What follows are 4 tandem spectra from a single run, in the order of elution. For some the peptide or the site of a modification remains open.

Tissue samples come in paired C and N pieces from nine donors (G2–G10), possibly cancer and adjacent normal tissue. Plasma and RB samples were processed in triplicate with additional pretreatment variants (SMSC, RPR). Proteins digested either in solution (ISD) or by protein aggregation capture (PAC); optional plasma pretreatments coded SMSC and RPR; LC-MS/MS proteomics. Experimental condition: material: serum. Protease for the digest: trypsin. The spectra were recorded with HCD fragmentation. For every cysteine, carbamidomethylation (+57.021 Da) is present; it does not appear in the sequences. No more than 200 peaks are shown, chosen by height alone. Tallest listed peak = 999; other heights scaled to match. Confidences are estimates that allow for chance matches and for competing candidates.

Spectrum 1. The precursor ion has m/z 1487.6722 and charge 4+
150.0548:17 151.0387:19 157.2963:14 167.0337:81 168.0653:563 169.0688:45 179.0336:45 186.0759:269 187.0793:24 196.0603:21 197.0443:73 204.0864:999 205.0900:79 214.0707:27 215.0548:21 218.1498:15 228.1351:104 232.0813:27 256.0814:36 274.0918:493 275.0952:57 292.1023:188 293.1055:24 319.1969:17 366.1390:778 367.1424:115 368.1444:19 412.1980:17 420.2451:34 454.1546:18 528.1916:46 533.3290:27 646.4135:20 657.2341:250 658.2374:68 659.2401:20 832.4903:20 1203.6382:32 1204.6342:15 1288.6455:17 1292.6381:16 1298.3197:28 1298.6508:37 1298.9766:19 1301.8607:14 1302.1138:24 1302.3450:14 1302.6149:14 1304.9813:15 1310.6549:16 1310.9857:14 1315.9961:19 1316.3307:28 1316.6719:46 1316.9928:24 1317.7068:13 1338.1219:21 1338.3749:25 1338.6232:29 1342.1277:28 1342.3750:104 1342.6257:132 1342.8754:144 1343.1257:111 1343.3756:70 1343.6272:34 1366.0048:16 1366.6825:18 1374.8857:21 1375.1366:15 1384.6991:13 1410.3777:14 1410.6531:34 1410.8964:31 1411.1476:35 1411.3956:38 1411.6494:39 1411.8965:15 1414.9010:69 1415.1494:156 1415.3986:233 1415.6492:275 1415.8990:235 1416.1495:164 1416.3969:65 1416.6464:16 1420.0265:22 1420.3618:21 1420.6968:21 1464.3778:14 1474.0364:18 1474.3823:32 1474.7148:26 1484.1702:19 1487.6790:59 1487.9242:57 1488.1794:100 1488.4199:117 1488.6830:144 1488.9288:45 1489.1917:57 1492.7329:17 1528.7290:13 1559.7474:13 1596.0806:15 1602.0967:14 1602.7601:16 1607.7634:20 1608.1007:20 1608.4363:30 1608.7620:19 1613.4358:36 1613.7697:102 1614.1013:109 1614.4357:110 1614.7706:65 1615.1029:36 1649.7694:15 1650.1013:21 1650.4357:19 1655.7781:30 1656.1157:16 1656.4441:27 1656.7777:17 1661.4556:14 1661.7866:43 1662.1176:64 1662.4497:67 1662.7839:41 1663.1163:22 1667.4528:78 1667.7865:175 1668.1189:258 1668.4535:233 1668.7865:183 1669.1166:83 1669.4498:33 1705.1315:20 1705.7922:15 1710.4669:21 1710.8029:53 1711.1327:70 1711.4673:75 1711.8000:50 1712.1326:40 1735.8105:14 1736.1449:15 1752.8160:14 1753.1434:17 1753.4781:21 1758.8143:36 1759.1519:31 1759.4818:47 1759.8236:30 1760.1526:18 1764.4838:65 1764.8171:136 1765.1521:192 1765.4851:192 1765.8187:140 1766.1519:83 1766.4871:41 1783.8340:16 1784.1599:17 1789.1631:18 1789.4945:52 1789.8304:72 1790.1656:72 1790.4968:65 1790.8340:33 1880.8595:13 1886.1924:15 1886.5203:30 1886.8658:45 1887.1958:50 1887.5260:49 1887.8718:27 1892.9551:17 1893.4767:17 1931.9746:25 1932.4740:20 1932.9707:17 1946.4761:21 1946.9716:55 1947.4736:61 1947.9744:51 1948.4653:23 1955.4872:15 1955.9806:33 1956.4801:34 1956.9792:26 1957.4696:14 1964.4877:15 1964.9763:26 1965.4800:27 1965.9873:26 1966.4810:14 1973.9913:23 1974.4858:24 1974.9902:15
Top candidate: no peptide assigned

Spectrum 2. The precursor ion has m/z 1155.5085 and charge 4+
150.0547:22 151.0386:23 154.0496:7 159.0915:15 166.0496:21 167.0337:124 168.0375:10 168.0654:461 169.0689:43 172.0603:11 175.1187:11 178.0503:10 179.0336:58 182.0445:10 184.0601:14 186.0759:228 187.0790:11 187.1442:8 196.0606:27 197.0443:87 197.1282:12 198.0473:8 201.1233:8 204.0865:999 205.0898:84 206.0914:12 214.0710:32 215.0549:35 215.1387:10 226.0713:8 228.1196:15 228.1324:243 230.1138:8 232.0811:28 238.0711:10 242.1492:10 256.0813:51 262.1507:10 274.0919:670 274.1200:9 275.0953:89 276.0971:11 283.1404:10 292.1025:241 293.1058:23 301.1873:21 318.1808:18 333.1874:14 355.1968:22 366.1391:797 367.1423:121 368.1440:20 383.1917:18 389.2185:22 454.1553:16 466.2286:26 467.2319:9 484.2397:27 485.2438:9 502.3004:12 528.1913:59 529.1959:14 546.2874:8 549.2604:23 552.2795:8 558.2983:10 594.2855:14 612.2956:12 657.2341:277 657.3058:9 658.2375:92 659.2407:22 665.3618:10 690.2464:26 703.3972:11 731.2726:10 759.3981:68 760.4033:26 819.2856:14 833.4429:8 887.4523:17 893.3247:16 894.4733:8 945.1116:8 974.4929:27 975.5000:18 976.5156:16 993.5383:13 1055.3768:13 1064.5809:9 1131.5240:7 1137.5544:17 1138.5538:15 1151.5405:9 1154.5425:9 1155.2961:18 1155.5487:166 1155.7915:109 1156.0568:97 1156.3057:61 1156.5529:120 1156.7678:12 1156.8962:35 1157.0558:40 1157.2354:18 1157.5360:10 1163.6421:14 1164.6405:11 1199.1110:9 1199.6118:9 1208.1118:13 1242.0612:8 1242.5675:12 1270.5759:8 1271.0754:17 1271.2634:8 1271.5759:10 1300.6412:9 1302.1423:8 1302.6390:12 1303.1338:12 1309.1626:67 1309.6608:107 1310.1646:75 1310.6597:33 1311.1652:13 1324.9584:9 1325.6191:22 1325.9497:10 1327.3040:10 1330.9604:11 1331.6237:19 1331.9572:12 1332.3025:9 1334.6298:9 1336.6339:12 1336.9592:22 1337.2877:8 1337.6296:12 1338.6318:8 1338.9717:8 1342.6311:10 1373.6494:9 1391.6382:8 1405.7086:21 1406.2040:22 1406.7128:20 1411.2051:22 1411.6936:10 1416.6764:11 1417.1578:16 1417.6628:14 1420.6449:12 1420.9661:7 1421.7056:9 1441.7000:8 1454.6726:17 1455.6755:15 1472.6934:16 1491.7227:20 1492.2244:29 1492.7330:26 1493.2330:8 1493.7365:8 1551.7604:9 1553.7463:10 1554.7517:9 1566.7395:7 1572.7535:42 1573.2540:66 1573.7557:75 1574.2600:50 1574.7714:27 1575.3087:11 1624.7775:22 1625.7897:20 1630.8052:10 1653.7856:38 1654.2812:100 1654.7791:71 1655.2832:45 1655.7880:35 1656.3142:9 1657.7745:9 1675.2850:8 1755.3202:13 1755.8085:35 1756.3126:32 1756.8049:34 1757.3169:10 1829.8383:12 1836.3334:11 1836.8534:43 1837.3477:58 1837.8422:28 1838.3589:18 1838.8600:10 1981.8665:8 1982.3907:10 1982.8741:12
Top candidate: GFLALYQTVAVN(+2204.77)YSQPISEASR, probability 0.90
Theoretical neutral mass: 4618.0002 Da | Precursor error: +1.0 ppm | Residues the ladder does not order: G1-L3, Y6-V9, A10-V11, P16-I17, S18-E19, A20-S21
Fragment ions:
- HexNAc-2H2O oxonium, 168.0654
- HexNAc-2H2O oxonium M+1, 169.0689
- y1, 175.1187
- HexNAc-H2O oxonium, 186.0759
- HexNAc-H2O oxonium M+1, 187.0790
- internal TV, 201.1233
- HexNAc oxonium, 204.0865
- HexNAc oxonium M+1, 205.0898
- HexNAc oxonium M+2, 206.0914
- internal QT, 230.1138
- NeuAc-H2O oxonium, 274.0919
- NeuAc-H2O oxonium M+1, 275.0953
- NeuAc-H2O oxonium M+2, 276.0971
- NeuAc oxonium, 292.1025
- NeuAc oxonium M+1, 293.1058
- b3, 318.1808
- y3, 333.1874
- HexHexNAc oxonium, 366.1391
- HexHexNAc oxonium M+1, 367.1423
- HexHexNAc oxonium M+2, 368.1440
- b4, 389.2185
- b5, 502.3004
- Hex2HexNAc oxonium, 528.1913
- Hex2HexNAc oxonium M+1, 529.1959
- y5, 549.2604
- HexHexNAcNeuAc oxonium, 657.2341
- HexHexNAcNeuAc oxonium M+1, 658.2375
- HexHexNAcNeuAc oxonium M+2, 659.2407
- y7, 759.3981
- y7 M+1, 760.4033
- y8, 887.4523
- y9, 974.4929
- y9 M+1, 975.5000
- b9-NH3, 976.5156
- b9, 993.5383
- y10, 1137.5544
- y10 M+1, 1138.5538
- b11, 1163.6421
- b11 M+1, 1164.6405
- Y1^2, 1309.1626
- Y1^2 M+1, 1309.6608
- Y1^2 M+2, 1310.1646
- Y1^2 M+3, 1310.6597
- Y3^2, 1491.7227
- Y3^2 M+1, 1492.2244
- Y3^2 M+2, 1492.7330
- Y3^2 M+3, 1493.2330
- Y4^2, 1572.7535
- Y4^2 M+1, 1573.2540
- Y4^2 M+2, 1573.7557
- Y4^2 M+3, 1574.2600
- Y5^2, 1653.7856
- Y5^2 M+1, 1654.2812
- Y5^2 M+2, 1654.7791
- Y5^2 M+3, 1655.2832

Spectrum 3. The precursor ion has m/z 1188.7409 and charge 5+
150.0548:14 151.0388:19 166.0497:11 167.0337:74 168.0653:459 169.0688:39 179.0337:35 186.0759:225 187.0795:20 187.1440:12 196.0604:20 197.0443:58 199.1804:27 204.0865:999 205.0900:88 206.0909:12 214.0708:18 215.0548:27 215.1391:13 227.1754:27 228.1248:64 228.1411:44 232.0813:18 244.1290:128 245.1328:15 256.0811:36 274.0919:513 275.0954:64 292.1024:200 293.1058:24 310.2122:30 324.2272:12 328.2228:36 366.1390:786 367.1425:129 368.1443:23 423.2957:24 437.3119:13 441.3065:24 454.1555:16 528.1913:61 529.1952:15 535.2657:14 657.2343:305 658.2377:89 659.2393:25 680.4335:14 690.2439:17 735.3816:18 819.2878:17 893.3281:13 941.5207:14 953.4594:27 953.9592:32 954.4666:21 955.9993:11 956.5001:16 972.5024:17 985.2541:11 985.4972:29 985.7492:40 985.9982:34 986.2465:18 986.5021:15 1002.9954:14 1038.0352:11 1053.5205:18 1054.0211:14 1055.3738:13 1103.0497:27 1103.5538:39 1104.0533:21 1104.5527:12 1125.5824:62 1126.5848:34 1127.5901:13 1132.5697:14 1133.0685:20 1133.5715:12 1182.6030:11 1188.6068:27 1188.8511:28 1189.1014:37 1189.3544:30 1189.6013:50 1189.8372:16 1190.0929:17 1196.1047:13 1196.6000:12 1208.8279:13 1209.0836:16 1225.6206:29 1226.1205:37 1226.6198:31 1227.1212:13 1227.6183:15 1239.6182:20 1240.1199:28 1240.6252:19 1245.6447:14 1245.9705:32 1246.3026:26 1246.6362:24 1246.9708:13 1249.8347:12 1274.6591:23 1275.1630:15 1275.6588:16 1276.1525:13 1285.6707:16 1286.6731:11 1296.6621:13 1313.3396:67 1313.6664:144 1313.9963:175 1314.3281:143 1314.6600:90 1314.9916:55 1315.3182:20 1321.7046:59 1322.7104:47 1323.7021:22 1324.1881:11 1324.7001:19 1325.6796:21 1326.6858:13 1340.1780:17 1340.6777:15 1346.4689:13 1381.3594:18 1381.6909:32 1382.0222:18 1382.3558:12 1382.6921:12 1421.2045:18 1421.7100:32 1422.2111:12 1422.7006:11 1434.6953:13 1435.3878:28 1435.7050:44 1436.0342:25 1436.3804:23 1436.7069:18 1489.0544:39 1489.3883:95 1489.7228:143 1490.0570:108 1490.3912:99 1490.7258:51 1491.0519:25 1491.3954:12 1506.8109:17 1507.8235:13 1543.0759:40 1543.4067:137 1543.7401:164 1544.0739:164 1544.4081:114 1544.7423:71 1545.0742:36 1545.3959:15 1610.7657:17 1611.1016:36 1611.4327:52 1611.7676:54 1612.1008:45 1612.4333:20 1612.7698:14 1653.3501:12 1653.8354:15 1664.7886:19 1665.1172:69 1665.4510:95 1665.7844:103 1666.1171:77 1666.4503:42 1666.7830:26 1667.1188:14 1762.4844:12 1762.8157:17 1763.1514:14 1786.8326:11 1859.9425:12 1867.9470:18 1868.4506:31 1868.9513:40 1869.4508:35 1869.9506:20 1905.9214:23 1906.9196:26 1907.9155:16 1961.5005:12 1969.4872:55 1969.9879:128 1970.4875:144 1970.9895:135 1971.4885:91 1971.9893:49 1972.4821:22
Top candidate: IITILEEEMN(+2204.77)VSVCGLYTYGKPVPGHVTVSICR, probability 0.90
Theoretical neutral mass: 5938.6606 Da | Precursor error: +1.3 ppm | Residues the ladder does not order: L5-E8, M9-V11, S12-V13, C14-Y19, G20-K21, P22-V23, P24-V27, T28-V29, S30-R33
Fragment ions:
- HexNAc-2H2O oxonium, 168.0653
- HexNAc-2H2O oxonium M+1, 169.0688
- HexNAc-H2O oxonium, 186.0759
- HexNAc-H2O oxonium M+1, 187.0795
- internal IT-CO, 187.1440
- a2, 199.1804
- HexNAc oxonium, 204.0865
- HexNAc oxonium M+1, 205.0900
- HexNAc oxonium M+2, 206.0909
- internal IT, 215.1391
- b2, 227.1754
- NeuAc-H2O oxonium, 274.0919
- NeuAc-H2O oxonium M+1, 275.0954
- NeuAc oxonium, 292.1024
- NeuAc oxonium M+1, 293.1058
- b3-H2O, 310.2122
- b3, 328.2228
- HexHexNAc oxonium, 366.1390
- HexHexNAc oxonium M+1, 367.1425
- HexHexNAc oxonium M+2, 368.1443
- b4-H2O, 423.2957
- b4, 441.3065
- Hex2HexNAc oxonium, 528.1913
- Hex2HexNAc oxonium M+1, 529.1952
- y4, 535.2657
- HexHexNAcNeuAc oxonium, 657.2343
- HexHexNAcNeuAc oxonium M+1, 658.2377
- HexHexNAcNeuAc oxonium M+2, 659.2393
- y6, 735.3816
- b8, 941.5207
- Y1^4, 985.2541
- Y1^4 M+1, 985.4972
- Y1^4 M+2, 985.7492
- Y1^4 M+3, 985.9982
- y10, 1125.5824
- y10 M+1, 1126.5848
- y10 M+2, 1127.5901
- y20^2, 1132.5697
- y20^2 M+1, 1133.0685
- y20^2 M+2, 1133.5715
- y22^2, 1225.6206
- y22^2 M+1, 1226.1205
- y22^2 M+2, 1226.6198
- y22^2 M+3, 1227.1212
- Y0^3, 1245.6447
- Y0^3 M+1, 1245.9705
- Y0^3 M+2, 1246.3026
- Y0^3 M+3, 1246.6362
- b11, 1285.6707
- b11 M+1, 1286.6731
- b23-H2O^2, 1296.6621
- Y1^3, 1313.3396
- Y1^3 M+1, 1313.6664
- Y1^3 M+2, 1313.9963
- Y1^3 M+3, 1314.3281
- y12, 1321.7046
- y12 M+1, 1322.7104
- Y4^3, 1489.0544
- Y4^3 M+1, 1489.3883
- Y4^3 M+2, 1489.7228
- Y4^3 M+3, 1490.0570
- y14, 1506.8109
- y14 M+1, 1507.8235
- Y5^3, 1543.0759
- Y5^3 M+1, 1543.4067
- Y5^3 M+2, 1543.7401
- Y5^3 M+3, 1544.0739
- Y0^2, 1867.9470
- Y0^2 M+1, 1868.4506
- Y0^2 M+2, 1868.9513
- Y0^2 M+3, 1869.4508
- Y1^2, 1969.4872
- Y1^2 M+1, 1969.9879
- Y1^2 M+2, 1970.4875
- Y1^2 M+3, 1970.9895

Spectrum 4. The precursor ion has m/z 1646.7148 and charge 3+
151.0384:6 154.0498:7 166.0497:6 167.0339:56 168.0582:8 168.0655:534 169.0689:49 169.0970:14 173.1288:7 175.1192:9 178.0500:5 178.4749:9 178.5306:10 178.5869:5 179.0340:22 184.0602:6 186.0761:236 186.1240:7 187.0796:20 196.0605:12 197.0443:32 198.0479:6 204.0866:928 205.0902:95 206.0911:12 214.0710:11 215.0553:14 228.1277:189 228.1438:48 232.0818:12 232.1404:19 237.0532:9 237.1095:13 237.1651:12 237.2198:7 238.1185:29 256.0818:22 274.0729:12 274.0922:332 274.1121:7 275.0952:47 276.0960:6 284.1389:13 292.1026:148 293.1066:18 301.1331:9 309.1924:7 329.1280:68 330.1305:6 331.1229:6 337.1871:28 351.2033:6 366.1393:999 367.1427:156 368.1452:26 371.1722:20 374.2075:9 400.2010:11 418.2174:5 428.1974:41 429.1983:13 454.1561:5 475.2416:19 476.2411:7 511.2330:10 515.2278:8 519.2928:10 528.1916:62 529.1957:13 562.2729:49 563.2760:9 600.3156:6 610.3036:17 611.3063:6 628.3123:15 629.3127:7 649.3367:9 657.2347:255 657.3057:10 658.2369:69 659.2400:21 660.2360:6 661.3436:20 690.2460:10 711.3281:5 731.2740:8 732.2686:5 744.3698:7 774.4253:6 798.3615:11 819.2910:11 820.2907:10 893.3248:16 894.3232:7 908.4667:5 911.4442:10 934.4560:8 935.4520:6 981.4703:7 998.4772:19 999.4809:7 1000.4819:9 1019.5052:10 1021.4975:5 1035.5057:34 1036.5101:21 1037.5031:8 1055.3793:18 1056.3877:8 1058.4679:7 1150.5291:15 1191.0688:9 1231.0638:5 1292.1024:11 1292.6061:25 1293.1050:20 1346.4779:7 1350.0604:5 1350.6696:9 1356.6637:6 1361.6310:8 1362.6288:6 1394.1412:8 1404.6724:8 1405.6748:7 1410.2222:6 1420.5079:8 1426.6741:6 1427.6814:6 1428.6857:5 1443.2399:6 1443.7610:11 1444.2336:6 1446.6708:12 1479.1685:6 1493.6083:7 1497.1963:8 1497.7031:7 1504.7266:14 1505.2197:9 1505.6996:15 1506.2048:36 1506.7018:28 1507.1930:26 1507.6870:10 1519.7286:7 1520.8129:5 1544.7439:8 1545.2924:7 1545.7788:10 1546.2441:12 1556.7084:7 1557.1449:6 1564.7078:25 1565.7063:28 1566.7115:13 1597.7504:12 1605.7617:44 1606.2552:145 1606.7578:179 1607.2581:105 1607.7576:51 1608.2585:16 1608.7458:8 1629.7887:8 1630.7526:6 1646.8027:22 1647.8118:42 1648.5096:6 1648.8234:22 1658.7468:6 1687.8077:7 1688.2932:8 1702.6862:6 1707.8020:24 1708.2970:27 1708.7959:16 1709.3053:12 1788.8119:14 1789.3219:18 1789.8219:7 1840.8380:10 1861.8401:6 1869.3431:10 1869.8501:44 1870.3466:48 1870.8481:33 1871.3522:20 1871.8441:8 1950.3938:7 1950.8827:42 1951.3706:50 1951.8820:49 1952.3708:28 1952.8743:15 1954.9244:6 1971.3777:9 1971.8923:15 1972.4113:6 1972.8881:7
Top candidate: SIPACVPWSPYLFQPNDTCIVSGWGR, glycosylated (about 1931 Da of glycan, composition uncertain), probability 0.90
Fragment ions:
- HexNAc-2H2O oxonium, 168.0655
- HexNAc-2H2O oxonium M+1, 169.0689
- internal PA, 169.0970
- HexNAc-H2O oxonium, 186.0761
- HexNAc-H2O oxonium M+1, 187.0796
- HexNAc oxonium, 204.0866
- HexNAc oxonium M+1, 205.0902
- HexNAc oxonium M+2, 206.0911
- y2, 232.1404
- internal PW, 284.1389
- internal PAC, 329.1280
- internal PAC M+1, 330.1305
- internal NDT, 331.1229
- HexHexNAc oxonium, 366.1393
- HexHexNAc oxonium M+1, 367.1427
- HexHexNAc oxonium M+2, 368.1452
- internal PWS, 371.1722
- internal PYL, 374.2075
- internal PACV, 428.1974
- internal PACV M+1, 429.1983
- y4, 475.2416
- y4 M+1, 476.2411
- Hex2HexNAc oxonium, 528.1916
- Hex2HexNAc oxonium M+1, 529.1957
- y5, 562.2729
- y5 M+1, 563.2760
- a6, 600.3156
- b6-H2O, 610.3036
- b6-H2O M+1, 611.3063
- b6, 628.3123
- b6 M+1, 629.3127
- internal PYLFQ, 649.3367
- y6, 661.3436
- internal PACVPW, 711.3281
- internal PWSPYL, 744.3698
- b9, 998.4772
- b9 M+1, 999.4809
- b9 M+2, 1000.4819
- y9, 1035.5057
- y9 M+1, 1036.5101
- y10, 1150.5291
- Y1^2, 1605.7617
- Y1^2 M+1, 1606.2552
- Y1^2 M+2, 1606.7578
- Y1^2 M+3, 1607.2581
- Y4^2, 1869.3431
- Y4^2 M+1, 1869.8501
- Y4^2 M+2, 1870.3466
- Y4^2 M+3, 1870.8481